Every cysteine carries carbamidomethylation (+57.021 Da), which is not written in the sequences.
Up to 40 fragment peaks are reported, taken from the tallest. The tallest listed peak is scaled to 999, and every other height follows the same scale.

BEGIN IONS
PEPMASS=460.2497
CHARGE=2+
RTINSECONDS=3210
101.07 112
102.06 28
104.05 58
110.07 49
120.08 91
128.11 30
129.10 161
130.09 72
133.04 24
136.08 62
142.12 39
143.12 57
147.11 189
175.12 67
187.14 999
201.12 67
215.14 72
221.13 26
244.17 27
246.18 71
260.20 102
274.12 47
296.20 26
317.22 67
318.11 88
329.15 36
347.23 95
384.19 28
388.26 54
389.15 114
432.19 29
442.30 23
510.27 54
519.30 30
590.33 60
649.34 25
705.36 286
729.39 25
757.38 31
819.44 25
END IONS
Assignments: 104.05 is immonium M, 129.10 is y1-H2O, 130.09 is y1-NH3, 147.11 is y1, 187.14 is a2, 215.14 is b2, 246.18 is y2, 274.12 is AMA internal, 317.22 is y3, 318.11 is DAM internal, 388.26 is y4, 389.15 is DAMA internal, 519.30 is y5, 590.33 is y6, 705.36 is y7
Candidates:
1. TIDAMAAVK [high, 99%]
Elemental formula: C39H70N10O13S; Monoisotopic mass: 918.4845 Da; Share of listed intensity explained: 67%

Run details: The sample was sourced from Bombyx mori. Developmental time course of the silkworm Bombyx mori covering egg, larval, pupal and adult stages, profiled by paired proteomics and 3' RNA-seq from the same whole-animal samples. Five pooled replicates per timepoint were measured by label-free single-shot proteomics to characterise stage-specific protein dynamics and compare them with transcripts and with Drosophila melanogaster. Sample conditions: material: whole animal; time: pupa, day 3 post-pupation; stage: pupa. The digestion used trypsin. MS instrument: Orbitrap Exploris 480 | fragmentation: HCD.